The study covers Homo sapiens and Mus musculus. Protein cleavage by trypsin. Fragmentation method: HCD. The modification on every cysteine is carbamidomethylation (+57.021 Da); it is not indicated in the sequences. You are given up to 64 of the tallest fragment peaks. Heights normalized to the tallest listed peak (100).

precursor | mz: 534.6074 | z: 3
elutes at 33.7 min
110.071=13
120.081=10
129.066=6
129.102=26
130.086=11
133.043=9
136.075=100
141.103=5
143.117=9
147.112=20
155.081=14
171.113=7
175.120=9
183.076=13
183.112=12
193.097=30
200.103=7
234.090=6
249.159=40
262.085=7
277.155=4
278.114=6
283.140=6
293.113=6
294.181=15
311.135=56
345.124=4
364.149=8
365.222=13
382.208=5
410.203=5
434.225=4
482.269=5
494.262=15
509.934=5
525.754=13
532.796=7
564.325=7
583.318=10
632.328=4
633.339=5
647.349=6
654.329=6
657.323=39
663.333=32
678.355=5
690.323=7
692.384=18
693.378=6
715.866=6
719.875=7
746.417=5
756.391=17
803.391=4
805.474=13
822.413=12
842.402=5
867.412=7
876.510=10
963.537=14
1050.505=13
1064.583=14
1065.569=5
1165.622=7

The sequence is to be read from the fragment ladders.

Charge 3+ and m/z 534.6074 put the neutral mass of the precursor at 1600.800 Da.

Beginning at water plus a proton (19.018), read the y ions from the C-terminus:
y1 147.112: +128.094 = K
y2 294.181: +147.069 = F
y4 564.325: +270.144 = a gap that could be N + R
y5 692.384: +128.059 = Q
y6 805.474: +113.090 = L/I
y7 876.510: +71.036 = A
y8 963.537: +87.027 = S
y9 1064.583: +101.046 = T
y10 1165.622: +101.039 = T
From the final y ion to the whole peptide (MH+): 436.19 = residues left unassigned

Together the steps give (436.19 Da)TTSALQ(270.144 Da)FK, with each open stretch written as its mass. L stands for leucine or isoleucine, which have the same mass.

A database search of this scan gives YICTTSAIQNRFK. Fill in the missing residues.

436.19 Da is YIC(+57.02), whose residues add up to 436.178.
270.144 Da is NR, whose residues add up to 270.144.
Whole peptide: calculated 1600.803 Da, measured 1600.800.

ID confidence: 99%
Assignments:
147.112  y1
294.181  y2
564.325  y4
692.384  y5
805.474  y6
876.510  y7
963.537  y8
482.269  y8^2+
1064.583  y9
532.796  y9^2+
1165.622  y10
583.318  y10^2+
663.333  y11^2+
719.875  y12^2+
277.155  b2
129.102  y1-18
130.086  y1-17
654.329  y11-18^2+
249.159  a2
234.090  int CT-28
262.085  int CT
120.081  imm F
133.043  imm C(cam)
136.075  imm Y